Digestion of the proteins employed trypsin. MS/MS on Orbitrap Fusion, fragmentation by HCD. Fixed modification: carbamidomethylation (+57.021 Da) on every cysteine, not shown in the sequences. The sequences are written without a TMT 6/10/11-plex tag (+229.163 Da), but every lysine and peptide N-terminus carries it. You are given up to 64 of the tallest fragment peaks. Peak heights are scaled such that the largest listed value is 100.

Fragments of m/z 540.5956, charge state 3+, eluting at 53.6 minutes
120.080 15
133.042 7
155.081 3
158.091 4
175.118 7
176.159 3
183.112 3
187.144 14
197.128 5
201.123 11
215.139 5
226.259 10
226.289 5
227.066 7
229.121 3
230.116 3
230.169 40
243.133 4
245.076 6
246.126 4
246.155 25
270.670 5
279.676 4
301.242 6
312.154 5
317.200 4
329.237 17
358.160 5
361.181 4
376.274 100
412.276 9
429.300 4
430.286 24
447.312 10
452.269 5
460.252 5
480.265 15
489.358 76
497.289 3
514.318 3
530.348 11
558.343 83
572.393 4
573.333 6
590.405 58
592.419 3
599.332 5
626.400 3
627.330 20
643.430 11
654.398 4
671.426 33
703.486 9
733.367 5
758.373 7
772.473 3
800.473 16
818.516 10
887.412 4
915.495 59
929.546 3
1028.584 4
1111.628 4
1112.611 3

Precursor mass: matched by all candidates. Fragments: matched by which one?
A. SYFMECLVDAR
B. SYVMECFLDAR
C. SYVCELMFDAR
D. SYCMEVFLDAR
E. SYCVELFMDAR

A fits best. b and y ions matched in the spectrum: 11 for A, 5 for B, 5 for C, 5 for D and 5 for E.

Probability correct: 0.99
Marked peaks: immonium F (120.080), immonium C(cam) (133.042), y1-NH3 (158.091), y1 (175.118), whole tag (230.169), y2 (246.155), b1 (317.200), y3 (361.181), a2 (452.269), y4 (460.252), b2 (480.265), y5 (573.333), a3 (599.332), b3 (627.330), y6 (733.367), b4 (758.373), b5 (887.412)